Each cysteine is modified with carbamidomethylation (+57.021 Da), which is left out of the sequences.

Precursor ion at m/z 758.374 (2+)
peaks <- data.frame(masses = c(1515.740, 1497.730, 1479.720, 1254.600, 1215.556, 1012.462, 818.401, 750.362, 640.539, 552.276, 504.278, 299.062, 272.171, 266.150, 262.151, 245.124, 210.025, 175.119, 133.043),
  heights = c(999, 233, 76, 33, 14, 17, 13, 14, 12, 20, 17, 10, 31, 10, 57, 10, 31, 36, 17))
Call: (+42.01)-QLERENAELESR, very weak, 35%; else none of these, moderate, 65%
Neutral mass: 1514.733 Da
Annotated peaks: 175.119: y1; 262.151: y2; 504.278: y4; 818.401: y7; 552.276: y9 2+; 1012.462: b8; 1254.600: b10; 245.124: y2-NH3; 1215.556: y10-NH3; 266.150: b2-H2O; 1515.740: parent

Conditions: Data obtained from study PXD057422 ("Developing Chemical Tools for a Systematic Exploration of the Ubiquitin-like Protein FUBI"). The biological material was derived from Homo sapiens. Sample details: strain: HEK293T; material: cell lysate pulldown; extract: neutravidin affinity pulldown. Enzyme used for proteolysis: trypsin. Data acquired on Orbitrap Exploris 480. Multiply charged fragments may be listed at their singly charged m/z, since the data were charge-deconvoluted.